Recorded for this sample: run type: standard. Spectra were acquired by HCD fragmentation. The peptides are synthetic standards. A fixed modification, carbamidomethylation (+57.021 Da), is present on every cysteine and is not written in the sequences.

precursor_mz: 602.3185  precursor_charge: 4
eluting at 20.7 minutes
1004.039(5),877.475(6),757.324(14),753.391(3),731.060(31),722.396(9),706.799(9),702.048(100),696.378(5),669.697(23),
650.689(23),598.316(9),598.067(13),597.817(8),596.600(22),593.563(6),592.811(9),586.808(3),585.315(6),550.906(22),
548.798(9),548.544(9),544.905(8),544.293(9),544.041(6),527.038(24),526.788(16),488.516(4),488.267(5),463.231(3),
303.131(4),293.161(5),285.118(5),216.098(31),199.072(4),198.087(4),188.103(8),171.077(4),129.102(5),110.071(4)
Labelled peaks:
877.475: y18(2+)
585.315: y18(3+)
650.689: y20(3+) +PV
1004.039: y21(2+) +G
669.697: y21(3+)
702.048: y22(3+) +P
526.788: y22(4+)
731.060: y23(3+) +S
548.544: y23(4+)
216.098: b2 +NT
303.131: b3 +S
129.102: y1-H2O
198.087: b2-H2O
199.072: b2-NH3
285.118: b3-H2O
188.103: a2
597.817: precursor-H2O(4+)
598.067: precursor-NH3(4+)
527.038: y22(4+) M+1
548.798: y23(4+) M+1
598.316: precursor-NH3(4+) M+1
Interpretation: NTSPGPVSSPGRASGTTRPGPLGQK [weak]